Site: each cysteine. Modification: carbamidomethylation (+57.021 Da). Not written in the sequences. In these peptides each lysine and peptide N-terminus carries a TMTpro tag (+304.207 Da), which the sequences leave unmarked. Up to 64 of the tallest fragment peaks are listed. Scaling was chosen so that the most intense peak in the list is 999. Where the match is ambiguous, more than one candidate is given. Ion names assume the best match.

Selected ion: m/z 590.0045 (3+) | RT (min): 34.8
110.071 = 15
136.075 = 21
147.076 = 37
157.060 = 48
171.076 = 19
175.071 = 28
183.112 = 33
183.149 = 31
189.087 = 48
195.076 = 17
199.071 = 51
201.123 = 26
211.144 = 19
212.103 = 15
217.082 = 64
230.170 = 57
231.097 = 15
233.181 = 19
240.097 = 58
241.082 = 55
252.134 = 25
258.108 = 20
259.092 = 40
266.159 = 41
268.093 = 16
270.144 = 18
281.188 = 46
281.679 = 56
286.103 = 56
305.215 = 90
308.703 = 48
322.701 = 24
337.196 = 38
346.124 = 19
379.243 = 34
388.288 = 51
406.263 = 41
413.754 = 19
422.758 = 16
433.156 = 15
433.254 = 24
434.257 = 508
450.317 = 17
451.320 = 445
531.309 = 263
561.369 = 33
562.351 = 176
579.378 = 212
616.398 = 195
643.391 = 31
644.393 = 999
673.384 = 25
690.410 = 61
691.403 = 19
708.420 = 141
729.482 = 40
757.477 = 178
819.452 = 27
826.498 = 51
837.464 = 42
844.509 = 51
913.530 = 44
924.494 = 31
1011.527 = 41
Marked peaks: 451.320 -> y1+ +K | 579.378 -> y2+ +Q | 708.420 -> y3+ +E | 837.464 -> y4+ +E | 924.494 -> y5+ +S | 1011.527 -> y6+ +S | 434.257 -> b1+ +E | 531.309 -> b2+ +P | 644.393 -> b3+ +I | 757.477 -> b4+ +I | 844.509 -> b5+ +S | 561.369 -> y2-H2O+ | 562.351 -> y2-NH3+ | 281.679 -> y2-NH3++ | 690.410 -> y3-H2O+ | 819.452 -> y4-H2O+ | 826.498 -> b5-H2O+ | 913.530 -> b6-H2O+ | 406.263 -> a1+ | 616.398 -> a3+ | 729.482 -> a4+ | 147.076 -> internal SS-CO | 157.060 -> internal SS-H2O | 175.071 -> internal SS | 183.112 -> internal IS-H2O | 183.149 -> internal PI-CO | 189.087 -> internal SE-CO | 199.071 -> internal SE-H2O | 201.123 -> internal IS | 211.144 -> internal PI | 217.082 -> internal SE | 231.097 -> internal EE-CO | 240.097 -> internal EQ-H2O | 241.082 -> internal EE-H2O | 258.108 -> internal EQ | 259.092 -> internal EE | 346.124 -> internal SEE | 433.156 -> internal SSEE | 305.215 -> cleaved tag
Possible peptides: {"EPIISSEEQK": "99%"}
Modifications: only the fixed ones | Calculated mass: 1766.9911 Da | Protein's organism: Homo sapiens | Neutral mass: 1766.992 Da

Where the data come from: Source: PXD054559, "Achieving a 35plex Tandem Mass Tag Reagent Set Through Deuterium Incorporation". The sample was prepared from Homo sapiens. Digestion: trypsin. Fragmentation method: HCD.